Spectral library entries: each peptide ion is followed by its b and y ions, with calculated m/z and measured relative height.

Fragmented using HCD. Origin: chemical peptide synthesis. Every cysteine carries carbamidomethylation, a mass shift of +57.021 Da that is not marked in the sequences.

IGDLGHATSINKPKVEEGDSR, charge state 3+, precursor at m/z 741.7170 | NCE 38
1. 171.113   10 b_2
2. 175.119   27 y_1
3. 262.151   100 y_2
4. 286.140   30 b_3
5. 297.156   5 b_6++
6. 434.199   6 y_4
7. 508.754   11 y_9++
8. 563.242   19 y_5
9. 593.304   11 b_6
10. 664.341   15 b_7
11. 692.285   18 y_6
12. 765.389   6 b_8
13. 780.405   11 y_14++
14. 791.353   34 y_7
15. 852.421   5 b_9
16. 919.448   17 y_8
17. 1016.501   68 y_9
18. 1258.639   8 y_11

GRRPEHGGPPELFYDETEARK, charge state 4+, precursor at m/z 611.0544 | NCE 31
1. 147.113   6 y_1
2. 283.148   7 b_8+++
3. 302.674   4 y_5++
4. 315.499   4 b_9+++
5. 367.196   6 y_6++
6. 367.196   6 b_6++
7. 374.251   7 y_3
8. 390.864   10 b_11+++
9. 424.218   13 b_8++
10. 424.709   9 y_7++
11. 428.558   10 b_12+++
12. 472.744   5 b_9++
13. 503.294   10 y_4
14. 506.241   19 y_8++
15. 570.277   5 y_15+++
16. 570.278   5 b_15+++
17. 579.775   7 y_9++
18. 585.792   89 b_11++
19. 604.341   18 y_5
20. 642.334   100 b_12++
21. 715.868   70 b_13++
22. 733.384   17 y_6
23. 733.385   17 b_6
24. 797.400   9 b_14++
25. 797.891   6 y_13++
26. 848.411   35 y_7
27. 854.912   12 y_15++
28. 854.913   12 b_15++
29. 919.434   6 b_16++
30. 1011.474   26 y_8
31. 1158.543   6 y_9

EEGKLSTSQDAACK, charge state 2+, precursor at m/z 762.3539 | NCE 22
1. 307.143   7 y_2
2. 444.209   15 b_4
3. 449.218   35 y_4
4. 557.293   24 b_5
5. 604.801   6 y_11++
6. 633.311   100 y_12++
7. 644.325   6 b_6
8. 697.833   28 y_13++
9. 745.373   9 b_7
10. 779.335   10 y_7
11. 880.383   18 y_8
12. 967.415   56 y_9
13. 1075.490   32 b_10
14. 1080.499   54 y_10
15. 1146.527   6 b_11
16. 1217.564   8 b_12
17. 1377.595   6 b_13

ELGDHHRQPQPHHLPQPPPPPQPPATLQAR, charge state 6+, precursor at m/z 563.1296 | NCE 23
1. 175.119   1 y_1
2. 187.611   1 y_3++
3. 243.134   1 b_2
4. 244.153   1 y_4++
5. 246.156   3 y_2
6. 294.677   1 y_5++
7. 374.215   10 y_3
8. 378.722   7 y_7++
9. 427.248   86 y_8++
10. 478.232   16 b_12+++
11. 487.234   1 b_8++
12. 487.299   5 y_4
13. 523.919   1 b_13+++
14. 539.804   3 y_10++
15. 561.613   3 b_14+++
16. 588.330   18 y_11++
17. 588.346   18 y_5
18. 593.964   2 b_15+++
19. 599.789   1 b_10++
20. 636.651   100 b_16+++
21. 636.857   11 y_12++
22. 659.383   6 y_6
23. 669.002   10 b_17+++
24. 685.383   5 y_13++
25. 701.352   8 b_18+++
26. 716.845   1 b_12++
27. 733.703   3 b_19+++
28. 733.909   2 y_14++
29. 756.436   23 y_7
30. 766.054   1 b_20+++
31. 785.375   1 b_13++
32. 841.091   2 b_22+++
33. 841.917   5 b_14++
34. 853.489   26 y_8
35. 954.472   5 b_16++
36. 981.548   1 y_9
37. 1051.525   1 b_18++
38. 1078.600   1 y_10
39. 1100.051   1 b_19++

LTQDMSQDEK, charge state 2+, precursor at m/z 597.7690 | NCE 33
1. 147.113   9 y_1
2. 215.139   25 b_2
3. 276.155   24 y_2
4. 369.160   4 y_6++
5. 391.182   18 y_3
6. 458.225   5 b_4
7. 490.703   6 y_8++
8. 519.241   12 y_4
9. 541.227   6 y_9++
10. 589.265   6 b_5
11. 606.273   53 y_5
12. 737.313   46 y_6
13. 852.340   100 y_7
14. 980.399   50 y_8
15. 1081.447   31 y_9